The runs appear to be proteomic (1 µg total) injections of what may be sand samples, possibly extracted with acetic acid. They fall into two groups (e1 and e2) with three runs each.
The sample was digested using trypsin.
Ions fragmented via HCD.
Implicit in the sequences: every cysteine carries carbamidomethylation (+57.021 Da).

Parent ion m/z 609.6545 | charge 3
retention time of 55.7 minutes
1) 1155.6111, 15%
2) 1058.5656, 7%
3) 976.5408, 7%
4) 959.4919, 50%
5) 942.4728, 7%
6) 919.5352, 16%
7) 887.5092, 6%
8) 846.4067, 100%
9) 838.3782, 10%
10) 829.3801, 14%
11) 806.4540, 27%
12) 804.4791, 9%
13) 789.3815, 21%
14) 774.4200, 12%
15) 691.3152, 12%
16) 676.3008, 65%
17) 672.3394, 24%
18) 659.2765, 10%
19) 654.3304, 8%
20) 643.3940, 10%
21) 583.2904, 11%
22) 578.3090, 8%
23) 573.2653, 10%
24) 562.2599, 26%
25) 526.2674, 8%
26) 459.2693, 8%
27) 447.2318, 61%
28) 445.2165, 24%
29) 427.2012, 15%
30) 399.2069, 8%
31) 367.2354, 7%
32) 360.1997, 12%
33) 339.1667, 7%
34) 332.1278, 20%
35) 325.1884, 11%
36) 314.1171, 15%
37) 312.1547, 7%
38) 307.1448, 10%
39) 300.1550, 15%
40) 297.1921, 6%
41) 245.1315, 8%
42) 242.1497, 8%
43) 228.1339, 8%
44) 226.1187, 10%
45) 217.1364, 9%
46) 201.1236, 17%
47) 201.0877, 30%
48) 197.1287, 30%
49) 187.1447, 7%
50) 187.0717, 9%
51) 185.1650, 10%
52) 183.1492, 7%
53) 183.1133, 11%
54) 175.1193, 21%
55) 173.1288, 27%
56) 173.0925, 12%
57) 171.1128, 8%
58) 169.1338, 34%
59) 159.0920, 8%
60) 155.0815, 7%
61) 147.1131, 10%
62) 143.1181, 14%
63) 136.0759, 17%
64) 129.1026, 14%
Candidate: EAMLVGAPVIGLNDSGGAR
Assignment confidence: almost certain
Modified residues: none
Cleavages seen: 13 of 18
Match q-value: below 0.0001
Neutral mass: 1825.942 Da
Order not fixed by the main ion series: E1-A2, V5-A7, G16-A18
Fragment ions: [(143.1181, "int IG-CO"), (169.1338, "int PV-CO"), (171.1128, "int IG"), (173.0925, "a_2"), (175.1193, "y_1"), (197.1287, "int PV"), (201.0877, "b_2"), (217.1364, "int ML-CO"), (226.1187, "int GAP"), (228.1339, "int LN"), (245.1315, "int ML"), (314.1171, "b_3-H2O"), (325.1884, "int VGAP"), (332.1278, "b_3"), (360.1997, "y_4"), (367.2354, "int PVIG"), (427.2012, "b_4-H2O"), (445.2165, "b_4"), (447.2318, "y_5"), (526.2674, "b_5-H2O"), (562.2599, "y_6"), (578.3090, "y_12^2+"), (583.2904, "b_6-H2O"), (654.3304, "b_7-H2O"), (659.2765, "y_7-NH3"), (672.3394, "b_7"), (676.3008, "y_7"), (789.3815, "y_8"), (829.3801, "y_9-NH3"), (846.4067, "y_9"), (942.4728, "y_10-NH3"), (959.4919, "y_10"), (1058.5656, "y_11"), (1155.6111, "y_12")]